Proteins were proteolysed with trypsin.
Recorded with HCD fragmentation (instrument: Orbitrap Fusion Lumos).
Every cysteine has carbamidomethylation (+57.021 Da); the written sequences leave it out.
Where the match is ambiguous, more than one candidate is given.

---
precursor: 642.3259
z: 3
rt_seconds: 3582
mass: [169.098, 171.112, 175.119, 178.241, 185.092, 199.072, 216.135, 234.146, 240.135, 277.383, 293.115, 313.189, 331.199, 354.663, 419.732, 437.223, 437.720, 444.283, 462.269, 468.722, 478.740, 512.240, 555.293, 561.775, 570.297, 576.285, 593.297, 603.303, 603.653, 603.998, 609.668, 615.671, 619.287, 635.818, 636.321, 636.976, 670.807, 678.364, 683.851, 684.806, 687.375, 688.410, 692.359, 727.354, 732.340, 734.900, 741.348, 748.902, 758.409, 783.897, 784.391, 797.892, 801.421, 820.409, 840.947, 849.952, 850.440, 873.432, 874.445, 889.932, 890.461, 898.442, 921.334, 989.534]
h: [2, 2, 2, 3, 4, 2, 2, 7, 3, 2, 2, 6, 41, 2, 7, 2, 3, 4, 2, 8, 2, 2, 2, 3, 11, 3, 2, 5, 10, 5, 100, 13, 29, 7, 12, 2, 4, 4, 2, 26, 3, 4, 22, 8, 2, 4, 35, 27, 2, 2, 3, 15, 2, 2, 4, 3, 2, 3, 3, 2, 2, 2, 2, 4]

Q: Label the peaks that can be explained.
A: 185.092 internal-PS | 216.135 y_2-H2O | 234.146 y_2 | 313.189 y_3-H2O | 331.199 y_3 | 354.663 b_5(2+) | 419.732 b_7-H3PO4(2+) | 444.283 y_4 | 468.722 b_7(2+) | 512.240 b_8(2+) | 561.775 b_9(2+) | 570.297 b_10-H3PO4(2+) | 609.668 p-H3PO4(3+) | 619.287 b_10(2+) | 635.818 b_11-H3PO4(2+) | 636.321 p-H2O(3+) | 684.806 b_11(2+) | 687.375 y_12(2+) | 688.410 y_6 | 692.359 b_12-H3PO4(2+) | 732.340 b_12-H2O(2+) | 741.348 b_12(2+) | 748.902 b_13-H3PO4(2+) | 797.892 b_13(2+) | 840.947 b_15-H3PO4(2+) | 889.932 b_15(2+) | 989.534 y_9

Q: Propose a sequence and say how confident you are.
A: RS(+79.97)LDRLDSVDMLLPSK (high, 99%)

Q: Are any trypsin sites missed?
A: The sequence shows 2: after R1 and R5.